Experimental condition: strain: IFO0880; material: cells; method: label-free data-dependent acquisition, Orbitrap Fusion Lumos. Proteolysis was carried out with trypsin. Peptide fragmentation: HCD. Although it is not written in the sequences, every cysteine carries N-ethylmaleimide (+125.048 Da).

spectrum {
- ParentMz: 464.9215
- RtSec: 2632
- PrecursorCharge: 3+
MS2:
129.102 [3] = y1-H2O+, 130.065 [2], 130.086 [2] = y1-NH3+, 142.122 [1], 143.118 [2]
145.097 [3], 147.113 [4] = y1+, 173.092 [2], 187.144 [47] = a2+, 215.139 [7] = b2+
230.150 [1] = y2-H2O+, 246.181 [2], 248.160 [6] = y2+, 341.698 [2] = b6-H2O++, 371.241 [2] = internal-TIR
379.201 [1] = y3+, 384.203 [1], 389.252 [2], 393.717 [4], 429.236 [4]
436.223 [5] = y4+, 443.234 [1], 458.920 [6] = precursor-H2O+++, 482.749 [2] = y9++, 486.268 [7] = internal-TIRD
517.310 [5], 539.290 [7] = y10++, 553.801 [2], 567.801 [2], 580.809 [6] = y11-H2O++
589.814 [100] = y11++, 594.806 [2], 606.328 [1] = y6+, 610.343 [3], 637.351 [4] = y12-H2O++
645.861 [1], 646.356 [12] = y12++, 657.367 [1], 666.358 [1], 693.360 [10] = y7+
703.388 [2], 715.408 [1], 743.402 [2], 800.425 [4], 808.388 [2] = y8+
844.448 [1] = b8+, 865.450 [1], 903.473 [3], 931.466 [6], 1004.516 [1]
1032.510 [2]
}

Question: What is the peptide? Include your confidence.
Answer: TLTIRDSGIGMTK (very strong)

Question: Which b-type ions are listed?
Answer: b2 and b8.

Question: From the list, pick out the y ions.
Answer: y1, y2, y3, y4, y6, y7, y8, y9, y10, y11 and y12.

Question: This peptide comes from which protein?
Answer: Hsp90 protein-domain containing protein (AAT19DRAFT_11492, A0A2S9ZWY4, Rhodotorula toruloides), residues 173 to 185 (shared; other genes: 3).

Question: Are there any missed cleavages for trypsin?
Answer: 1 missed: after R5.